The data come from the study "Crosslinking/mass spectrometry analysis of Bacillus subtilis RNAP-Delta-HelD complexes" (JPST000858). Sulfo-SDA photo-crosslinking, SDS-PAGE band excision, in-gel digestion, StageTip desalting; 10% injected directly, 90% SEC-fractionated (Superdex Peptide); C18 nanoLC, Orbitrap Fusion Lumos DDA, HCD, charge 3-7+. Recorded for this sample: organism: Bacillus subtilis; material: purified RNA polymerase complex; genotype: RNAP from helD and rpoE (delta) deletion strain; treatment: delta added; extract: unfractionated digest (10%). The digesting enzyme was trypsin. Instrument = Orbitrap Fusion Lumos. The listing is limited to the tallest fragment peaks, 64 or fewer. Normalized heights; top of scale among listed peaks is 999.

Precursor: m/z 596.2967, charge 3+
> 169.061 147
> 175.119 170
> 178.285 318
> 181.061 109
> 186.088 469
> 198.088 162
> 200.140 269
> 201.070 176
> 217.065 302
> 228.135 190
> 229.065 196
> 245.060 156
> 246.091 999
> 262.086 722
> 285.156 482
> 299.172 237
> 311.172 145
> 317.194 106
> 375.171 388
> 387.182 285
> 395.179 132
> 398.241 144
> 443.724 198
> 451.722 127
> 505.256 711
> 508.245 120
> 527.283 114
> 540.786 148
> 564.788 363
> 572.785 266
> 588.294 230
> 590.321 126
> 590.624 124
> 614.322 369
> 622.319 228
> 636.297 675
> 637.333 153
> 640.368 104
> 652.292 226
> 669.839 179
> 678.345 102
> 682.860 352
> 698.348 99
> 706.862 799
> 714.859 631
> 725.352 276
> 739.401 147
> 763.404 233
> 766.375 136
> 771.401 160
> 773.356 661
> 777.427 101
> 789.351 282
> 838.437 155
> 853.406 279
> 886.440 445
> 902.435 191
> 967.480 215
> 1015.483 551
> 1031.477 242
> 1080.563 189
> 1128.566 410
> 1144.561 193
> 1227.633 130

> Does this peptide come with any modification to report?
Yes, the peptide bears oxidation on M1.

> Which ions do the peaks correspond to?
[(175.12, "y1 +R"), (317.19, "y3 +AA"), (505.26, "y5 +GM"), (636.30, "y6 +M"), (773.36, "y7 +H"), (387.18, "y7^2+"), (886.44, "y8 +L"), (443.72, "y8^2+"), (1015.48, "y9 +E"), (508.25, "y9^2+"), (1128.57, "y10 +L"), (564.79, "y10^2+"), (1227.63, "y11 +V"), (614.32, "y11^2+"), (678.35, "y12^2+ +Q"), (706.86, "y13^2+ +G"), (763.40, "y14^2+ +I"), (262.09, "b2 +M[Oxidation]N"), (375.17, "b3 +I"), (669.84, "y12-NH3^2+"), (698.35, "y13-NH3^2+"), (198.09, "b2-CH4SO"), (245.06, "b2-NH3"), (311.17, "b3-CH4SO"), (590.62, "precursor-NH3^3+"), (186.09, "int GQ"), (200.14, "int NI-CO"), (228.14, "int NI"), (285.16, "int NIG"), (299.17, "int IGQ"), (398.24, "int IGQV")]

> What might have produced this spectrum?
M[Oxidation]NIGQVLELHMGMAAR
Conf.: firm

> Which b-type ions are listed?
b2 and b3.

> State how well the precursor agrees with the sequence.
Theory gives m/z 596.2969; the error is then -0.3 ppm.

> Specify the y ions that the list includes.
y1, y3, y5, y6, y7, y8, y9, y10, y11, y12, y13 and y14.

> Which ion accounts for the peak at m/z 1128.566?
Assignment for m/z 1128.566: y10, i.e. the last 10 residues (LELHMGMAAR), charge 1+.